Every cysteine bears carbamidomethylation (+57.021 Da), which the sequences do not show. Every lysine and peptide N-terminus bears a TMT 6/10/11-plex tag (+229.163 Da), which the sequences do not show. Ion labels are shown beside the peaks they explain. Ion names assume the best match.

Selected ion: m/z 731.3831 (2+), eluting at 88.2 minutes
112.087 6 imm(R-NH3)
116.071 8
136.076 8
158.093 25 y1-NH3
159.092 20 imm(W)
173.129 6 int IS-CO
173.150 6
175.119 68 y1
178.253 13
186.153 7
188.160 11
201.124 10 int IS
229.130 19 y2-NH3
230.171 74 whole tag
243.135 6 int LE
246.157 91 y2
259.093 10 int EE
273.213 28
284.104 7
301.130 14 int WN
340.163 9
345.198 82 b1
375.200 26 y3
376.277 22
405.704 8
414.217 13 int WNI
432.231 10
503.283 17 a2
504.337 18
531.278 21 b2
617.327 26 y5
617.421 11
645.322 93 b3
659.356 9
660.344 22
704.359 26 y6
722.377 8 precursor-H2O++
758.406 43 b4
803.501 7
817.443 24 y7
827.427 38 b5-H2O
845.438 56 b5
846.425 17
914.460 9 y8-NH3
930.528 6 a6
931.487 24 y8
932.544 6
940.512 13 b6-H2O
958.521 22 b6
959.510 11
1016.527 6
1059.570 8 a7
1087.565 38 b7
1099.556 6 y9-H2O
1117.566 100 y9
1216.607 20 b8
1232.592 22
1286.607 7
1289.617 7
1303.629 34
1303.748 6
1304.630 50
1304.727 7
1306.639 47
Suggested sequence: DWNISLEEAR 99%
PTMs: only the fixed ones
Chemical formula: C61[13C]4H101N16[15N]O21
Intensity explained: 72%
Bond coverage: 9 of 9
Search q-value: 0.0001
Source protein: Carboxyl-terminal protease (Dhaf_4427, B8FVN0)
Protein positions: 397-406
Species: Desulfitobacterium hafniense
Precursor neutral mass: 1460.752 Da
Order taken from the database: none

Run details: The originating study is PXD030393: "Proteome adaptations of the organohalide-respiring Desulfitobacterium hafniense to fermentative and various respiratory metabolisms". organism=Desulfitobacterium hafniense DCB-2. Recorded for this sample: strain: DCB-2; material: cells; extract: OFF-Gel peptide fraction; fraction: 01. Protease for the digest: trypsin. Which instrument and fragmentation? Orbitrap Fusion Lumos and HCD.